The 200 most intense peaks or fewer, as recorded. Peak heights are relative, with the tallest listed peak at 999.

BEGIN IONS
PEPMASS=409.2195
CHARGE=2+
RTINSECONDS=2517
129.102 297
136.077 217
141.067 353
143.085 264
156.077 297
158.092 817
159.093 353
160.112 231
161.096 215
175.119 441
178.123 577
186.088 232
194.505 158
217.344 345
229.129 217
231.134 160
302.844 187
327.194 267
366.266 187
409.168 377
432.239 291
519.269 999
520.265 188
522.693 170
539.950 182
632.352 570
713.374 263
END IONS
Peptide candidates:
1. NAISWAR | 95%
Calculated monoisotopic mass: 816.4242 Da | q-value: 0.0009 | Precursor neutral mass: 816.424 Da | Order not shown by the fragments: N1-A2, W5-A6
Fragment assignments: y4 519.269, a2 158.092, y5 632.352, y1 175.119, imm. W 159.093, y3 432.239, b2 186.088, y2-NH3 229.129

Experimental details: Sample details: material: conidial surface peptides (trypsin shaving); medium: potato dextrose agar. The proteins were cleaved with trypsin. Analysis was carried out on Q Exactive HF.